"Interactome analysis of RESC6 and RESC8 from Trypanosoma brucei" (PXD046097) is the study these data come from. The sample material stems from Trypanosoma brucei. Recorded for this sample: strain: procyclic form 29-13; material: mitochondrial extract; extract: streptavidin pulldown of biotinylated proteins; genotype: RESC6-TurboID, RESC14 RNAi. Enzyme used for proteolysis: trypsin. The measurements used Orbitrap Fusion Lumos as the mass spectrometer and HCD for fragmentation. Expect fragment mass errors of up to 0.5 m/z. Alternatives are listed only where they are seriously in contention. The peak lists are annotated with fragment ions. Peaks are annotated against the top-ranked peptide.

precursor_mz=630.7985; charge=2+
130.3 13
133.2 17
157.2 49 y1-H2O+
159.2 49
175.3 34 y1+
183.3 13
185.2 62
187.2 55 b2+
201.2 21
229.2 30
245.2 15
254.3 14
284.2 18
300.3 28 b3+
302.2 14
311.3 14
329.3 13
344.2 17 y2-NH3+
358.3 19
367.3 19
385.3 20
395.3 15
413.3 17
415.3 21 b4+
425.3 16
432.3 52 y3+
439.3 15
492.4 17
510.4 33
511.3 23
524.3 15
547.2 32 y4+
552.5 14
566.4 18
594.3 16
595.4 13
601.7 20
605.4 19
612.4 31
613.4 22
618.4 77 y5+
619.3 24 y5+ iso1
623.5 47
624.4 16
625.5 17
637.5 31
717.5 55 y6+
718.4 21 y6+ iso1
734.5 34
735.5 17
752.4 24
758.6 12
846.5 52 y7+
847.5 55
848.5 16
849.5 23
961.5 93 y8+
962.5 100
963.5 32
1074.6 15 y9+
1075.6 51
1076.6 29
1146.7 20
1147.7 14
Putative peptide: DALDEVADAWR
Match confidence: almost certain
Modifications: none
Molecular formula: C54H81N15O20
Share of listed intensity explained: 34%
Protein: Uncharacterized protein (Tb10.26.0440, Q389J4)
Residues: 713-723
Protein's organism: Trypanosoma brucei
Measured neutral mass: 1259.582 Da
Residues the ladder does not order: D1-A2, A9-W10